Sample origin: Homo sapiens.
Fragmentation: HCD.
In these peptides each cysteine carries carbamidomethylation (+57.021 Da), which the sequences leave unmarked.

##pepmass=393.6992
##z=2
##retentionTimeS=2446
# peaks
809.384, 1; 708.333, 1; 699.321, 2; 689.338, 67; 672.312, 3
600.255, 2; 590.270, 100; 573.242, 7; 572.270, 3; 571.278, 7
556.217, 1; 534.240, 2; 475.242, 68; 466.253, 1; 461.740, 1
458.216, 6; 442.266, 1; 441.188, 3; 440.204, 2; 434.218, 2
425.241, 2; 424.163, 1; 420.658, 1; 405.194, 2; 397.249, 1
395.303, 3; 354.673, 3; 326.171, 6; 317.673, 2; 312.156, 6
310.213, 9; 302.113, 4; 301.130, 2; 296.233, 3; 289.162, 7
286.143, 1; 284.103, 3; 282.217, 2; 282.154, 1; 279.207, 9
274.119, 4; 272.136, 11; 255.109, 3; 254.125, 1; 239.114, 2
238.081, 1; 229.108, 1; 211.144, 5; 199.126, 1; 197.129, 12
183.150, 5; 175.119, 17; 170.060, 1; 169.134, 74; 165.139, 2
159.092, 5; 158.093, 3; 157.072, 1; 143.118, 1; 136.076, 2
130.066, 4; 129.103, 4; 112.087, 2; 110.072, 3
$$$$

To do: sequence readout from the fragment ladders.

The neutral mass calculated from the precursor m/z 393.6992 and charge 2+ is 785.384 Da.

y series from the C-terminal end, starting value H2O + H+ (19.018):
y1 175.119: +156.101 = R
y2 289.162: +114.043 = N
y3 475.242: +186.080 = W
y4 590.270: +115.028 = D
y5 689.338: +99.068 = V
Last y ion to whole peptide (MH+): 97.05 = P

Take a proton (1.007) as the start and read the b series from the N-terminus:
b2 197.129: +196.122 = a gap consistent with P + V
b3 312.156: +115.027 = D
Gap from the last b ion to MH+ - H2O: 456.22 = a gap that this step does not resolve

The matching peptide is PVDWNR; 785.382 Da is its calculated mass.

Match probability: 99%
Peak assignments:
immonium R-NH3	112.087
y1-NH3	158.093
immonium W	159.092
a2	169.134
y1	175.119
b2	197.129
y2-NH3	272.136
DW-CO internal	274.119
y2	289.162
WN internal	301.130
DW internal	302.113
b3	312.156
y3-NH3	458.216
y3	475.242
y4-NH3	573.242
y4	590.270
y5-NH3	672.312
y5	689.338